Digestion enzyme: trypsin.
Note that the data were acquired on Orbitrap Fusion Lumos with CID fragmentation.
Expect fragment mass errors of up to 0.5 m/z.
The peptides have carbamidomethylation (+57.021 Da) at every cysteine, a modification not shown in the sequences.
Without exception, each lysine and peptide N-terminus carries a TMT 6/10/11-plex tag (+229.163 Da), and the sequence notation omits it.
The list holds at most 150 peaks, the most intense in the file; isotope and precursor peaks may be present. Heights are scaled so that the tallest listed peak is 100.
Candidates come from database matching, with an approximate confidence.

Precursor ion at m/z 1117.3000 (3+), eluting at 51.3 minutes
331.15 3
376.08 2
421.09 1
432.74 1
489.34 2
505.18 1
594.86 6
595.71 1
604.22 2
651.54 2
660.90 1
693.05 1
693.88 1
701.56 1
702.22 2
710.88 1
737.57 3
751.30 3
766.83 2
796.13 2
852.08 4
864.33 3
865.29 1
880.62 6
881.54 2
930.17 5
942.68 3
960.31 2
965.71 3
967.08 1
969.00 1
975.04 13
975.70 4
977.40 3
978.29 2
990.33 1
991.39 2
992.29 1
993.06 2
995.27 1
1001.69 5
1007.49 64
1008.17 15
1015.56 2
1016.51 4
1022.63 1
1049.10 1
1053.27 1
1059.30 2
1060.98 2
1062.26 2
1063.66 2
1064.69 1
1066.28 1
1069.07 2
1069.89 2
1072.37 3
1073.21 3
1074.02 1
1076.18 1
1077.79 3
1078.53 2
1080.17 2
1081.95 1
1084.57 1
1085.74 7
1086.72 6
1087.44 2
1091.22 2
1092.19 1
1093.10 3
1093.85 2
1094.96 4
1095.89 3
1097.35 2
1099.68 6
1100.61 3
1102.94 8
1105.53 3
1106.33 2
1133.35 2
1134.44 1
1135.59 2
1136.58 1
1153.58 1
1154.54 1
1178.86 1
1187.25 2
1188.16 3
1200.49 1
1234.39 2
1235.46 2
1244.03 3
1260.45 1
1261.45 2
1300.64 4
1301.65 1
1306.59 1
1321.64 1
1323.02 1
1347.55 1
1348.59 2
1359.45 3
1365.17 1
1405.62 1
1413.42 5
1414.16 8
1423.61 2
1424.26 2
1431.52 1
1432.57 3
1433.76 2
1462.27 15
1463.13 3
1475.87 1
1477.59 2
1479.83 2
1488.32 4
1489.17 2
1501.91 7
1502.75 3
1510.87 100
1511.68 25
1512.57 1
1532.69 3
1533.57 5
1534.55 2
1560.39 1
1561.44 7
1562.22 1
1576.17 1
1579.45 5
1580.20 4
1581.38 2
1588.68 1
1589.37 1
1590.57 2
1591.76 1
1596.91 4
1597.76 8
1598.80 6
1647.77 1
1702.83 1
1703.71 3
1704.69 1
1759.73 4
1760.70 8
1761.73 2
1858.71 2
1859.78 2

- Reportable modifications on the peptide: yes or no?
  No, nothing to report.

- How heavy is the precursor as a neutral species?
  Using (m/z − 1.00728) × 3, the mass is 3348.878 Da.

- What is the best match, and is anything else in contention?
  1. TPPPELLQTLTAVGGIGQLTAAKEESGGR [0.99]

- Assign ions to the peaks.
  y28+++ at 1007.49, y27++ at 1462.27, y27+++ at 975.04, y16++ at 880.62, y26++ at 1413.42, y17++ at 930.17, y15++ at 852.08, b1 at 331.15, b5 at 751.30, y18++ at 965.71, b8 at 1105.53, y13 at 1532.69, y7 at 991.39, b24++ at 1423.61, b8 isotope at 1106.33, y7 isotope at 992.29